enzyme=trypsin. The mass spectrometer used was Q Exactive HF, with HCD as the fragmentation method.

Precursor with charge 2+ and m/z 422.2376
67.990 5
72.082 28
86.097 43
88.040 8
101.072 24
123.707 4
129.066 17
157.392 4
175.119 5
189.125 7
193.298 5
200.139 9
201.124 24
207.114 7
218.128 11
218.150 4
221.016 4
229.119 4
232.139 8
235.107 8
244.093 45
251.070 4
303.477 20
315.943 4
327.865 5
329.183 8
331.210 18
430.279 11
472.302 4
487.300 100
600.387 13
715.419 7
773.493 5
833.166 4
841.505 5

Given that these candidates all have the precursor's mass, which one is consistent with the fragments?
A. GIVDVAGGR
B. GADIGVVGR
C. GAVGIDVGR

B
Counting the matched b and y ions gives 2 for A, 9 for B and 5 for C.

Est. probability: 99%
Ion assignments: 72.082 is imm. V; 86.097 is imm. L/I; 88.040 is imm. D; 101.072 is a_2; 129.066 is b_2; 175.119 is y_1; 201.124 is internal-DI-28; 229.119 is internal-DI; 232.139 is y_2; 244.093 is b_3; 331.210 is y_3; 430.279 is y_4; 487.300 is y_5; 600.387 is y_6; 715.419 is y_7